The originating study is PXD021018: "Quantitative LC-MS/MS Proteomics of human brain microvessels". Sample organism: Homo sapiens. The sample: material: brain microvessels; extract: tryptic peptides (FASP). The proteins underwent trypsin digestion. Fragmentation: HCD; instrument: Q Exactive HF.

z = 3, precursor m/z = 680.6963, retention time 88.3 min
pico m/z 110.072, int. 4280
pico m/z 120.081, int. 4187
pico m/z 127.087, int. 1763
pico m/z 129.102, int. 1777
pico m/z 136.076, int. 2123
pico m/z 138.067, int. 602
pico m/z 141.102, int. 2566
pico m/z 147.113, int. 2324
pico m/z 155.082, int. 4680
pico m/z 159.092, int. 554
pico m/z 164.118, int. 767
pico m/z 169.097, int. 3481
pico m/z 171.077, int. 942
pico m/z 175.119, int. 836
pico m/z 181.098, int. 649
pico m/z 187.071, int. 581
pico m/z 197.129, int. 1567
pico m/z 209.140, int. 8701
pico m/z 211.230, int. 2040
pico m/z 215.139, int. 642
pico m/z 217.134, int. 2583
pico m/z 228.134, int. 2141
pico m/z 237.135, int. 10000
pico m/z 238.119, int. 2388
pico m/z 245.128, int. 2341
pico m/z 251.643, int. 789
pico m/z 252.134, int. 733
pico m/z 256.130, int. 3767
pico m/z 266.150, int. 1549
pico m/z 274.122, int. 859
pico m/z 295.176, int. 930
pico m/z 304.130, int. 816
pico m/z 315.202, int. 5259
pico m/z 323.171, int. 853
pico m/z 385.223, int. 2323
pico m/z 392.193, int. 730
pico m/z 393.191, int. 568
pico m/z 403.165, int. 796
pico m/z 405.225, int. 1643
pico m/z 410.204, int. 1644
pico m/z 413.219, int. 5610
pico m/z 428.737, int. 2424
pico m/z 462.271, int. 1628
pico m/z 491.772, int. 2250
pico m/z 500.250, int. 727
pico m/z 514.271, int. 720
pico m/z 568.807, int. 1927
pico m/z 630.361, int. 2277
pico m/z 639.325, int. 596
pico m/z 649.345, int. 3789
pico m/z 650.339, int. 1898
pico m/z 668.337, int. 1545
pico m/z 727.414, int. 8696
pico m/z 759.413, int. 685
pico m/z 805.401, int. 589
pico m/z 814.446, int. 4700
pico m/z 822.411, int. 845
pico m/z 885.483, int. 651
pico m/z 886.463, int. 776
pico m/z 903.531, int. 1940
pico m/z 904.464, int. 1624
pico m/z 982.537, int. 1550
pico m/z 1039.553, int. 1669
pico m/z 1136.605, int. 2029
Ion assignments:
y1: 147.113
y3: 315.202
y4: 462.271
y6: 630.361
y7: 727.414
y8: 814.446
y9: 885.483
y10: 982.537
y10(2+): 491.772
y11: 1039.553
y12: 1136.605
y12(2+): 568.807
b2: 237.135
b4: 405.225
b5(2+): 251.643
b6: 649.345
b9: 904.464
y1-18: 129.102
y14-17(2+): 639.325
b9-18: 886.463
a2: 209.140
PG-28 internal: 127.087
PA-28 internal: 141.102
PG internal: 155.082
PA internal: 169.097
VP internal: 197.129
PF-28 internal: 217.134
PGT-18 internal: 238.119
PF internal: 245.128
PGP internal: 252.134
PGT internal: 256.130
PAP internal: 266.150
PGPA internal: 323.171
PGTPG internal: 410.204
PAPF internal: 413.219
PFPGT internal: 500.250
imm. H: 110.072
imm. F: 120.081
Peptide: HVPAPFPGTPGPASPPAFPAK, 99%
Mods: none | Precursor mass error: +2.1 ppm | Share of listed intensity explained: 79% | Backbone bonds with an ion: 14 of 20 | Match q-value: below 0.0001 | Protein: KN motif and ankyrin repeat domain-containing protein 2 (KANK2, Q63ZY3) | Cleavage: one end was not made by the enzyme | Residues whose order the peaks leave open: H1-V2, P3-A4, P7-T9, P16-A17, P19-A20